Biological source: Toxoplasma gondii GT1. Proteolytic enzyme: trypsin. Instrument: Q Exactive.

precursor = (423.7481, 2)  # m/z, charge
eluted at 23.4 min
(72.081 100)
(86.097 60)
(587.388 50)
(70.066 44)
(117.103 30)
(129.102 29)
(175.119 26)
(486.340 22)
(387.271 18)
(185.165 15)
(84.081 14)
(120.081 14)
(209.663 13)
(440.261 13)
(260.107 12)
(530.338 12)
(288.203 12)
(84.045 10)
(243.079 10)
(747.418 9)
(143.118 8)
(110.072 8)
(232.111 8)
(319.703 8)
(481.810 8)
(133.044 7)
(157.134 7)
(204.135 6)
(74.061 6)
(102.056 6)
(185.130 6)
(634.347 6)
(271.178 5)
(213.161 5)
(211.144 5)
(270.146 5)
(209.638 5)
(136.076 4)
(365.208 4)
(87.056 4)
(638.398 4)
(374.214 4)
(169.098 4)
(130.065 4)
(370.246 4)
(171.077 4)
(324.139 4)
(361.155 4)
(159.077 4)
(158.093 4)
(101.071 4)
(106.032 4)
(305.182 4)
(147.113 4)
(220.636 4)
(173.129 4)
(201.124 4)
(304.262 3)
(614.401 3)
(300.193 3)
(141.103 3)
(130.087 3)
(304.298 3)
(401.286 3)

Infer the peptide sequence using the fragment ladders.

For precursor m/z 423.7481 and charge 2+: neutral mass 845.482 Da.

From the C-terminus, the y series, with water plus one proton (19.018) as its origin:
y1 175.119: +156.101 = R
y2 288.203: +113.084 = L/I
y3 387.271: +99.068 = V
y4 486.340: +99.069 = V
y5 587.388: +101.048 = T
y6 747.418: +160.030 = C(+57.02)
From the end of the y ladder to the whole peptide (MH+): 99.07 = V

b series, N-terminal residue first, counted from a proton (1.007):
b2 260.107: +259.100 = a gap consistent with C(+57.02) + V, or M + Q
b3 361.155: +101.048 = T

It matches VC[+57.0215]TVVLR, which is 845.479 Da by calculation. Telling L from I takes more than these masses.

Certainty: high
Peak annotations: 72.08 immonium V | 86.10 immonium L/I | 587.39 y5 | 175.12 y1 | 486.34 y4 | 387.27 y3 | 185.17 internal VL-CO | 260.11 b2 | 288.20 y2 | 747.42 y6 | 232.11 a2 | 133.04 immonium C(cam) | 74.06 immonium T | 271.18 y2-NH3 | 213.16 internal VL | 365.21 y6-H2O++ | 374.21 y6++ | 370.25 y3-NH3 | 361.16 b3 | 158.09 y1-NH3 | 173.13 internal TV-CO | 201.12 internal TV | 300.19 internal TVV